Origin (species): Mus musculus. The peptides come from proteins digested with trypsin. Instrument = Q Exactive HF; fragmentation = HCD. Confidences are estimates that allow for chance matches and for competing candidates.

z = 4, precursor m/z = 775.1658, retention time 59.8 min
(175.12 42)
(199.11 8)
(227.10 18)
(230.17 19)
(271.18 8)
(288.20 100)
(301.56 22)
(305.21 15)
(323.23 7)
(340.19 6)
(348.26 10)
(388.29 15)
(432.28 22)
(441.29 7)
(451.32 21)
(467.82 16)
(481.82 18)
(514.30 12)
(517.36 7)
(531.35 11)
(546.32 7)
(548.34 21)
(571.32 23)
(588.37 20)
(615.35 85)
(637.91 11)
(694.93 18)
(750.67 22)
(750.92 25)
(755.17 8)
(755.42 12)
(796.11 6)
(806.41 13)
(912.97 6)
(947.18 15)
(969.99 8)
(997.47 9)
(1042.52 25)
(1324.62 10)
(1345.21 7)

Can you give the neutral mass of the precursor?
By the relation M = (m/z − 1.00728) × 4, M is 3096.634 Da.

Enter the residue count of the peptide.
Residue count: 22.

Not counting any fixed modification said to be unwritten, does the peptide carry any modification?
Yes. The peptide carries the following: a TMTpro tag on the N-terminus, a TMTpro tag on K1 and phosphorylation on S3.

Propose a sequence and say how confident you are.
[TMTpro]-K[TMTpro]GS[Phospho]VVNVNPTNTRPQSDTPEIR - almost certain

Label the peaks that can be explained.
y1 = 175.12, internal PT = 199.11, internal PE = 227.10, y2-NH3 = 271.18, y2 = 288.20, tag ion = 305.21, internal PEI = 340.19, b3-H3PO4 2+ = 432.28, b4-H3PO4 2+ = 481.82, y4 = 514.30, b5-H3PO4 2+ = 531.35, b6-H3PO4 2+ = 588.37, y5 = 615.35, b7-H3PO4 2+ = 637.91, b8-H3PO4 2+ = 694.93, p-H3PO4 4+ = 750.67, p-H3PO4 4+ isotope = 750.92, y14 2+ = 806.41, y16 2+ = 912.97, y17 2+ = 969.99, y9 = 1042.52

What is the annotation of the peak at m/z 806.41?
m/z 806.41 is y14 2+: the last 14 residues (PTNTRPQSDTPEIR), charge 2+.

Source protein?
Mitogen-activated protein kinase kinase kinase kinase 4 (Map4k4, P97820), residues 892 to 913 (not unique: other genes encoding it, 1).